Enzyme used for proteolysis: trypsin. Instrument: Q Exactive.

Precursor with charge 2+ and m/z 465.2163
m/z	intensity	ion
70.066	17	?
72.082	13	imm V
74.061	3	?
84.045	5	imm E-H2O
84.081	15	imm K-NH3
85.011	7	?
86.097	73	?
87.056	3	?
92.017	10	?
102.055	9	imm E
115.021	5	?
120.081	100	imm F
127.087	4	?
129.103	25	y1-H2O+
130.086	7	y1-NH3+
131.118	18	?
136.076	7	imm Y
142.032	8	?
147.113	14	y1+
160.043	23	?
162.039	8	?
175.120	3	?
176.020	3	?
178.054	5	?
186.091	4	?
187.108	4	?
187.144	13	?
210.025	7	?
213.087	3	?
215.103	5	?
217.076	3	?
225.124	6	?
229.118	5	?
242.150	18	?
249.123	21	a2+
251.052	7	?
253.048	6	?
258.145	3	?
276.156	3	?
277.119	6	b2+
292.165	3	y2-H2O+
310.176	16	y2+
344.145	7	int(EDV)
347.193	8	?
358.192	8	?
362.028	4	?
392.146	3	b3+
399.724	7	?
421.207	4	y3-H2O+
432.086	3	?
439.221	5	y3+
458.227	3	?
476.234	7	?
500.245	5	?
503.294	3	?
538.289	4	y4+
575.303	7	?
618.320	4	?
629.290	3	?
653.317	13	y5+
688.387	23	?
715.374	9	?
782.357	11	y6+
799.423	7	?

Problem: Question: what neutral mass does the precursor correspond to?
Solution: The neutral mass is 928.418 Da, from (m/z − 1.00728) × 2.

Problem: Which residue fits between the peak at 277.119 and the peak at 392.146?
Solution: The match is aspartate (D): gap 115.027, residue mass 115.027.

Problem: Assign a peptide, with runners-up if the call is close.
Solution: FEDVEYK - 99%
Likely interfering peptide: LQLVEAEK [z=2] - b2+ (242.150), y2+ (276.156), y3+ (347.193), y4+ (476.234), y5+ (575.303), y6+ (688.387)